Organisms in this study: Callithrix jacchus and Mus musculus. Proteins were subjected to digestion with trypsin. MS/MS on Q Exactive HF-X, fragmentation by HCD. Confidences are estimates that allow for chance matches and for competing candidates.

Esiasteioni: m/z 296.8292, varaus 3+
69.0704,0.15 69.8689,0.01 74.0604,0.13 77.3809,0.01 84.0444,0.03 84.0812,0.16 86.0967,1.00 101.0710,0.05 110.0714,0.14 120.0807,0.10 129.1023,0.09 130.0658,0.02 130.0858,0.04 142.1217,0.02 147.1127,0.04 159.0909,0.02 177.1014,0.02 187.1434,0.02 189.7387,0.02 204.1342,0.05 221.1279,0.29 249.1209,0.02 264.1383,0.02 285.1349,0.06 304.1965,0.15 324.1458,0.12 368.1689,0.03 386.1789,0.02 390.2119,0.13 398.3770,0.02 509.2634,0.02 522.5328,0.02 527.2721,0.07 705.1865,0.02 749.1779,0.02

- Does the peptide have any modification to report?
  No, there is none to report.

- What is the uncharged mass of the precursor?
  Using (m/z − 1.00728) × 3, the mass is 887.466 Da.

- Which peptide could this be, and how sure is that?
  ITFHWGK - 0.98

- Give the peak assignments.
  74.0604: y1(2+)
84.0812: immonium K-NH3
86.0967: immonium L/I
110.0714: immonium H
120.0807: immonium F
129.1023: y1-H2O
130.0858: y1-NH3
147.1127: y1
159.0909: immonium W
187.1434: a2
204.1342: y2
221.1279: int. TF-CO
249.1209: int. TF
264.1383: y4(2+)
285.1349: int. FH
324.1458: int. HW
368.1689: int. TFH-H2O
386.1789: int. TFH
390.2119: y3
509.2634: y4-H2O
527.2721: y4

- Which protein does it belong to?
  Receptor-type tyrosine-protein phosphatase zeta (Ptprz1, B9EKR1, Mus musculus), residues 126 to 132 (not unique: other genes encoding it, 1).

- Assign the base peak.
  m/z 86.0967 represents immonium L/I, namely the immonium ion of leucine or isoleucine.